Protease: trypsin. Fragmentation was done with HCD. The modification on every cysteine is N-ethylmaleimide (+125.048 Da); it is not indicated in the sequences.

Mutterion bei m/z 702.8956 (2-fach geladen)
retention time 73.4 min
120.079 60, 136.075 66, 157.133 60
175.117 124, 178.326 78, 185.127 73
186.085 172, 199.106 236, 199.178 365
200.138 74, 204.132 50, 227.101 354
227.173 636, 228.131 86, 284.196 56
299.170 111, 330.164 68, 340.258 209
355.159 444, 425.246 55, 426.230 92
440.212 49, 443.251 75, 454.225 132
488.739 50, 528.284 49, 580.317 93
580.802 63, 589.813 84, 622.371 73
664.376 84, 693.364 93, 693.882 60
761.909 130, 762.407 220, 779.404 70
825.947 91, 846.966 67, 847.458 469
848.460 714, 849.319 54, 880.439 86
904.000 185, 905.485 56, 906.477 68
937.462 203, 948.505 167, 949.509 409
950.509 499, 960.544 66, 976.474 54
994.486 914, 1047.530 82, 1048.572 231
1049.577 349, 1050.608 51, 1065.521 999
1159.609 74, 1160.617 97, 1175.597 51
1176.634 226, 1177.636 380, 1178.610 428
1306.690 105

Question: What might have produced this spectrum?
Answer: LLIAGGTDFATLGR 0.99

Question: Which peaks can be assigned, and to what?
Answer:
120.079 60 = imm. F, 136.075 66 = ?, 157.133 60 = ?
175.117 124 = y1, 178.326 78 = ?, 185.127 73 = ?
186.085 172 = internal-AGG, 199.106 236 = ?, 199.178 365 = a2
200.138 74 = ?, 204.132 50 = ?, 227.101 354 = ?
227.173 636 = b2, 228.131 86 = ?, 284.196 56 = ?
299.170 111 = internal-IAGG, 330.164 68 = ?, 340.258 209 = b3
355.159 444 = ?, 425.246 55 = ?, 426.230 92 = ?
440.212 49 = ?, 443.251 75 = ?, 454.225 132 = ?
488.739 50 = y10-H2O++, 528.284 49 = ?, 580.317 93 = ?
580.802 63 = y12-H2O++, 589.813 84 = y12++, 622.371 73 = ?
664.376 84 = y6, 693.364 93 = ?, 693.882 60 = parent-H2O++
761.909 130 = ?, 762.407 220 = ?, 779.404 70 = y7
825.947 91 = ?, 846.966 67 = ?, 847.458 469 = ?
848.460 714 = ?, 849.319 54 = ?, 880.439 86 = y8
904.000 185 = ?, 905.485 56 = ?, 906.477 68 = ?
937.462 203 = y9, 948.505 167 = ?, 949.509 409 = ?
950.509 499 = ?, 960.544 66 = ?, 976.474 54 = y10-H2O
994.486 914 = y10, 1047.530 82 = y11-H2O, 1048.572 231 = ?
1049.577 349 = ?, 1050.608 51 = ?, 1065.521 999 = y11
1159.609 74 = ?, 1160.617 97 = y12-H2O, 1175.597 51 = ?
1176.634 226 = ?, 1177.636 380 = ?, 1178.610 428 = y12
1306.690 105 = ?

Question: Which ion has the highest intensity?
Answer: m/z 1065.521 is due to y11, that is, the last 11 residues (AGGTDFATLGR), charge 1+.

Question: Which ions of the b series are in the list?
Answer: b2 and b3.

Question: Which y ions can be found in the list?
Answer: y1, y6, y7, y8, y9, y10, y11 and y12.